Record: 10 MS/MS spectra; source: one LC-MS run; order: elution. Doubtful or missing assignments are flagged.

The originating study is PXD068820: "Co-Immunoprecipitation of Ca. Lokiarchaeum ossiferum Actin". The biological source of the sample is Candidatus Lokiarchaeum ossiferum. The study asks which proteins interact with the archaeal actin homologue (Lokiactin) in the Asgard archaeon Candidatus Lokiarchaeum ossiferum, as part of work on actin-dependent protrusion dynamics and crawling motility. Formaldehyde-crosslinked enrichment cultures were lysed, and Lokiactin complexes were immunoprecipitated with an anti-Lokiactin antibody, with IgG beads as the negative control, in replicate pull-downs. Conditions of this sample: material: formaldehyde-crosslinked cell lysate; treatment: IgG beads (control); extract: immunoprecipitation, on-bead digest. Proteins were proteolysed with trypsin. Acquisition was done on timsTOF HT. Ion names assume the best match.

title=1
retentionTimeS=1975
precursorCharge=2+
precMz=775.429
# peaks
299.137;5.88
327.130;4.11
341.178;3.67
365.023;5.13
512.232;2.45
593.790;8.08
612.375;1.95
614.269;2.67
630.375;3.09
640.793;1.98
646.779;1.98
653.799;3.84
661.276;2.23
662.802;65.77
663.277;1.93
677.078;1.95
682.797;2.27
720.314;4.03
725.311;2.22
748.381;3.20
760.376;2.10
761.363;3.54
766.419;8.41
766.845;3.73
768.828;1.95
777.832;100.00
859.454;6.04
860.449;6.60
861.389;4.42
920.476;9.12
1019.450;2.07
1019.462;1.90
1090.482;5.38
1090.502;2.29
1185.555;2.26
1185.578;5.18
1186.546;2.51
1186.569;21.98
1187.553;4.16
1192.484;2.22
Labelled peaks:
ion	m/z
y8+	748.381
y10+ +TA	920.476
b6+	630.375
b6-H2O+	612.375
p-H2O++	766.419
Best match: KLSTSITAGLSSADAK [toss-up]
Precursor neutral mass: 1548.843 Da

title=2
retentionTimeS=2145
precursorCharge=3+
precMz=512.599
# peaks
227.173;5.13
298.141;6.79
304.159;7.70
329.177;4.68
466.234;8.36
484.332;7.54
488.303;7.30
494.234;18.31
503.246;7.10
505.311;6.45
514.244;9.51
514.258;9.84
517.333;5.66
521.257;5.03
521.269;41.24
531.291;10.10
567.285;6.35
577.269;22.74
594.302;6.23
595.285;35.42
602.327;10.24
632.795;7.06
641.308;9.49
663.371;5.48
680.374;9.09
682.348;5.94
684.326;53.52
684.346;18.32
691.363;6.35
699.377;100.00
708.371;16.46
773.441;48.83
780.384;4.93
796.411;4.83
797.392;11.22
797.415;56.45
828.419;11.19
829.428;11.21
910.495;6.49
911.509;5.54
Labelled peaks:
ion	m/z
y2+ +ER	304.159
y4+ +NL	531.291
y5+ +A	602.327
y6+ +P	699.377
y7+ +E	828.419
b5+	494.234
b6+ +T	595.285
b6++	298.141
b7+ +I	708.371
b10++ +EPA	503.246
y4-NH3+	514.258
y6-NH3+	682.348
y13-NH3++	691.363
b6-H2O+	577.269
a6+	567.285
a7+	680.374
y7+ isotope	829.428
Best match: HGEGITIEPANLER [near certain]
Protein: L-lysine 2,3-aminomutase (NEF87_002590, A0ABY6HS13)
Precursor neutral mass: 1534.775 Da
Order taken from the database: H1-I5, N11-L12, E13-R14

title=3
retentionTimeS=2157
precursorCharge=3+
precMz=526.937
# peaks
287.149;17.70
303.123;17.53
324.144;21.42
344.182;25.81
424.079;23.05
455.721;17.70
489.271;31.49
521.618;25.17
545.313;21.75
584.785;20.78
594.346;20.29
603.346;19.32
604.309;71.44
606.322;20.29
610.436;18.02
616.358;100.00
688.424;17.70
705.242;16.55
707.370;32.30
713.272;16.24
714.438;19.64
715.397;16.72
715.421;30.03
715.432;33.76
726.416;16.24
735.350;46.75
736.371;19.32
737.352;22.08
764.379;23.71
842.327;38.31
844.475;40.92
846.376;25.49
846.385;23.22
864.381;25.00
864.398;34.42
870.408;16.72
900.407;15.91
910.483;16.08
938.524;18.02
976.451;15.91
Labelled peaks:
ion	m/z
y4+	489.271
y5+ +D	604.309
y6+ +M	735.350
y7+ +E	864.381
b4+	545.313
b5+ +A	616.358
b6+ +V	715.421
b7+ +E	844.475
y7-H2O+	846.376
y12-H2O++	707.370
b2-NH3+	287.149
Best match: FRQLAVEMDNTVR [near certain]
Protein: F420-non-reducing hydrogenase iron-sulfur subunit D domain-containing protein (NEF87_004619, A0ABY6I0I7)
Precursor neutral mass: 1577.789 Da
Order taken from the database: F1-L4, N10-R13

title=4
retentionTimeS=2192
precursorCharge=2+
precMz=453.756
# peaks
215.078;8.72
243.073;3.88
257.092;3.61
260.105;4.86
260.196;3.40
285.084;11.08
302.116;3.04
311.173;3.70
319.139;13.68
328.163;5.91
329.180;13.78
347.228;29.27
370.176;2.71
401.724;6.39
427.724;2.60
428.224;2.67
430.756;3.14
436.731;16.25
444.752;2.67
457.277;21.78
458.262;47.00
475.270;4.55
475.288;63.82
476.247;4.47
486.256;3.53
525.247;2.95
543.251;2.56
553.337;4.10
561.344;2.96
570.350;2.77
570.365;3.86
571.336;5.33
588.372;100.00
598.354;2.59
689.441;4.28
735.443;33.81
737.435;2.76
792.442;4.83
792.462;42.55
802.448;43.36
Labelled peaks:
ion	m/z
y2+ +LK	260.196
y3+ +S	347.228
y4+ +Q	475.288
y5+ +I	588.372
y6+ +F	735.443
y7+ +G	792.462
b3+ +NGF	319.139
y4-H2O+	457.277
y4-NH3+	458.262
y5-H2O+	570.365
y5-NH3+	571.336
b3-NH3+	302.116
b5-NH3+	543.251
p-H2O++	444.752
internal-IQS-H2O	311.173
internal-IQS	329.180
internal-FIQS	476.247
Best match: NGFIQSLK [near certain]
Protein: Immunoglobulin G-binding protein A (spa, P38507)
Precursor neutral mass: 905.497 Da
Order taken from the database: L7-K8

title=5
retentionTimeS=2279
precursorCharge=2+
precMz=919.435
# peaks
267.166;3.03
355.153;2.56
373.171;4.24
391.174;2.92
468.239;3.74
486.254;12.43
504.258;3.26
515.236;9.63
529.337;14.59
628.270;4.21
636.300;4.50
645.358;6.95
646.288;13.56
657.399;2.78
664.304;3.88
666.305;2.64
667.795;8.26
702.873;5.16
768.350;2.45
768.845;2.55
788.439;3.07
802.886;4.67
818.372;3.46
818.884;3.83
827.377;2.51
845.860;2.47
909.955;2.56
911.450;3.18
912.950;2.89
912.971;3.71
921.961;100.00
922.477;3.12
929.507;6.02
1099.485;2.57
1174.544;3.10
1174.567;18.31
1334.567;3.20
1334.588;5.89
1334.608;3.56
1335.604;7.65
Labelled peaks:
ion	m/z
y5+	529.337
y6+ +Q	657.399
y7+ +M	788.439
y10+ +PEC[Carbamidomethyl]	1174.567
y11+ +C[Carbamidomethyl]	1334.588
y11++	667.795
y14++ +TSI	818.372
b5+	504.258
b6+ +C[Carbamidomethyl]	664.304
b4-H2O+	373.171
b5-H2O+	486.254
b6-H2O+	646.288
Best match: TTTSIC[Carbamidomethyl]PEC[Carbamidomethyl]MQPITAK [very likely]
Protein: 7,8-dihydro-6-hydroxymethylpterin dimethyltransferase (NEF87_003027, A0ABY6HT98)
Precursor neutral mass: 1836.855 Da
Order taken from the database: T3-I5, P7-C9, P12-K16

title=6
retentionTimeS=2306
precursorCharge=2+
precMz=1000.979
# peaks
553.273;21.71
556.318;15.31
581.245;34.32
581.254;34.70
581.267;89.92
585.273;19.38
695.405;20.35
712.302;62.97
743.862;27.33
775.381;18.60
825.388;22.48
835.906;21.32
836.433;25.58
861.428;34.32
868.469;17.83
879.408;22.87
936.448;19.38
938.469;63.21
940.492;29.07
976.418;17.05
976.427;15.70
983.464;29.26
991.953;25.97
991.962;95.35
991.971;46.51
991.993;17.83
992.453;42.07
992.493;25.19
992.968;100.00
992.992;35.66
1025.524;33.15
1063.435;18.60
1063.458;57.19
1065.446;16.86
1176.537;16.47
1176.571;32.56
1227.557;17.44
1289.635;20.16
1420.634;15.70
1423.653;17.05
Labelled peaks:
ion	m/z
y8+	976.427
y9+ +S	1063.458
y10+ +I	1176.537
y11+ +L	1289.635
y14++ +HIM	835.906
y15++ +S	879.408
y16++ +N	936.448
b5+	581.267
b6+ +M	712.302
b7+ +L	825.388
b8+ +I	938.469
b11+ +SDS	1227.557
a5+	553.273
p-H2O++	991.962
p-NH3++	992.453
Best match: ENSHIMLISDSNENELR [near certain]
Protein: AbrB/MazE/SpoVT family DNA-binding domain-containing protein (NEF87_003652, A0ABY6HX04)
Precursor neutral mass: 1999.943 Da
Order taken from the database: H4-I5, D10-S11, N12-R17

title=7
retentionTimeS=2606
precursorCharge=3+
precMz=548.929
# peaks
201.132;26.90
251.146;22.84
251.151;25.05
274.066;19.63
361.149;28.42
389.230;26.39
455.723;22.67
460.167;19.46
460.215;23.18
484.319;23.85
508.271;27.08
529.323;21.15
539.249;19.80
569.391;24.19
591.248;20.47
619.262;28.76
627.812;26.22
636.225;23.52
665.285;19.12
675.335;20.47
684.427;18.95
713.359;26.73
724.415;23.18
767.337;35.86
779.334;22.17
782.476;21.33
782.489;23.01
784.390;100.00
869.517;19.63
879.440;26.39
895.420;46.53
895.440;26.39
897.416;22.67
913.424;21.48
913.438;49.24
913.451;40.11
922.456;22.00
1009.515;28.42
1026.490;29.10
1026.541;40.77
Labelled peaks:
ion	m/z
y6+	713.359
y7+ +A	784.390
y8+ +E	913.438
y9+ +L	1026.541
y11++ +DL	627.812
b5+	619.262
y8-H2O+	895.420
b2-H2O+	274.066
Best match: C[Carbamidomethyl]MVDLLEADNSHLK [very likely]
Protein: GDP-L-fucose synthase (NEF87_000166, A0ABY6HKD3)
Precursor neutral mass: 1643.765 Da
Order taken from the database: C1-V3, D4-L5, D9-K14

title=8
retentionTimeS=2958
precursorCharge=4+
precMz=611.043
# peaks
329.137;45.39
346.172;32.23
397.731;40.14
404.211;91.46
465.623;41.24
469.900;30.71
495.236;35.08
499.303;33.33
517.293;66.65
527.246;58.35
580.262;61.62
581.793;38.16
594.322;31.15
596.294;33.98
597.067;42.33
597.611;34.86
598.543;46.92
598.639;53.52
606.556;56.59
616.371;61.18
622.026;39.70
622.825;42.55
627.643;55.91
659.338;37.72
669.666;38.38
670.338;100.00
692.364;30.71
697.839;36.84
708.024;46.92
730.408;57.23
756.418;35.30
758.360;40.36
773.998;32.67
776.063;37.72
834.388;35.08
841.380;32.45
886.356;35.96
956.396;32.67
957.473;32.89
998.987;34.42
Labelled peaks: no assignments
Best match: unknown
Precursor neutral mass: 2440.143 Da

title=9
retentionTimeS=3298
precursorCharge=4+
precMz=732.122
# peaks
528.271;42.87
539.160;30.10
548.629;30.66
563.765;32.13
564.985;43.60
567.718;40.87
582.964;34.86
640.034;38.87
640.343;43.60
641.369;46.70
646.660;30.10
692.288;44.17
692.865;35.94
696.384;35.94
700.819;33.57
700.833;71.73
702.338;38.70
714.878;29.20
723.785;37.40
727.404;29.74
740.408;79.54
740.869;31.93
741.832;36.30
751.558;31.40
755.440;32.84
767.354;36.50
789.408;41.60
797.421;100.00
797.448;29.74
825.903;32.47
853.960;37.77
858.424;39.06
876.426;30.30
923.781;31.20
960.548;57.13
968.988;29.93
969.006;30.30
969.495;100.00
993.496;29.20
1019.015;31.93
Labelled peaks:
ion	m/z
y14++	740.408
y15++ +N	797.421
y16++ +L	853.960
y18++ +DD	968.988
b6+	528.271
b9+ +FSN	876.426
b9-H2O+	858.424
Best match: ATGANIFSNLDDLNAEGLGHAGLIEERK [toss-up]
Precursor neutral mass: 2924.459 Da

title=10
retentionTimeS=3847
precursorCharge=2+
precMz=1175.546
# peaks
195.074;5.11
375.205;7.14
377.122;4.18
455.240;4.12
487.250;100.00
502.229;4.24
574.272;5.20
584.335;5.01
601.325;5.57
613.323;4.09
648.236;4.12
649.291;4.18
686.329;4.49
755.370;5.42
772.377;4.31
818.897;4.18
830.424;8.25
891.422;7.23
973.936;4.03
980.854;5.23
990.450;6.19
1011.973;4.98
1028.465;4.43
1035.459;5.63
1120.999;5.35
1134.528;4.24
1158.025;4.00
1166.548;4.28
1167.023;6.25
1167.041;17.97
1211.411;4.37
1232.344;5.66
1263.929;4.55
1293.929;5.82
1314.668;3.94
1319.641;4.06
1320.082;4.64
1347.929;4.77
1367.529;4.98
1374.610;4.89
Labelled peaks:
ion	m/z
y4+	487.250
y7+ +ETI	830.424
b3+ +IFN	375.205
b6+ +YFS	772.377
b11-NH3+	1374.610
p-H2O++	1166.548
p-NH3++	1167.023
Best match: IFNYFSDFDELEETIPNEK [toss-up]
Precursor neutral mass: 2349.077 Da